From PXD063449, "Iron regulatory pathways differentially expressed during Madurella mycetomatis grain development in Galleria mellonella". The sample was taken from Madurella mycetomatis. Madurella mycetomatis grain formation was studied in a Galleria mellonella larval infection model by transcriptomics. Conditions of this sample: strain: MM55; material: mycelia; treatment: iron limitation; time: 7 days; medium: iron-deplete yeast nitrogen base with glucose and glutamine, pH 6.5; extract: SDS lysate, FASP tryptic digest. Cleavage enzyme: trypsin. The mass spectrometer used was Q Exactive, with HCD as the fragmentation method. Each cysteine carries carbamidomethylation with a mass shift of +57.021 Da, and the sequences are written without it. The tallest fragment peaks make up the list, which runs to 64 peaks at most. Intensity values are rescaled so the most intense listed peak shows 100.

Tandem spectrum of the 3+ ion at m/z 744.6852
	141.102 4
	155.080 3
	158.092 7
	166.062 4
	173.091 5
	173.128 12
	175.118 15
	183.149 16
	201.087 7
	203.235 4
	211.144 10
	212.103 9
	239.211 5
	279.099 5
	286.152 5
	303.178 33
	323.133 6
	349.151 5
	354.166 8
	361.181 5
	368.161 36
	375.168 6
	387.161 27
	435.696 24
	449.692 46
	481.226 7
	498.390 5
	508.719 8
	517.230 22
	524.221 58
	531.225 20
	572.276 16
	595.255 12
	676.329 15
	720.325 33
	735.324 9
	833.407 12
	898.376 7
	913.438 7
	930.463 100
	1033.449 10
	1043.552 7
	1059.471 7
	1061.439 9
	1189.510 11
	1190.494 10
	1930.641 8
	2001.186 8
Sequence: RDDHPNYYQIPISTNDGAR
Assignment confidence: confident
Other possibilities: n/a
Chemical formula: C95H142N30O33 | Share of listed intensity explained: 72% | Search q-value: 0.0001 | Protein: Oxygen-dependent choline dehydrogenase (MMYC01_203429, A0A175W912) | Taxon: Madurella mycetomatis
Identified fragments: 175.118 [y1+], 303.178 [y3+], 720.325 [y7+], 833.407 [y8+], 930.463 [y9+], 1043.552 [y10+], 387.161 [b3+], 524.221 [b4+], 735.324 [b6+], 368.161 [b6++], 898.376 [b7+], 449.692 [b7++], 1061.439 [b8+], 531.225 [b8++], 1189.510 [b9+], 595.255 [b9++], 158.092 [y1-NH3+], 286.152 [y3-NH3+], 913.438 [y9-NH3+], 1033.449 [a8+], 183.149 [int(IP-CO)], 211.144 [int(IP)], 212.103 [int(PN)], 375.168 [int(PNY)]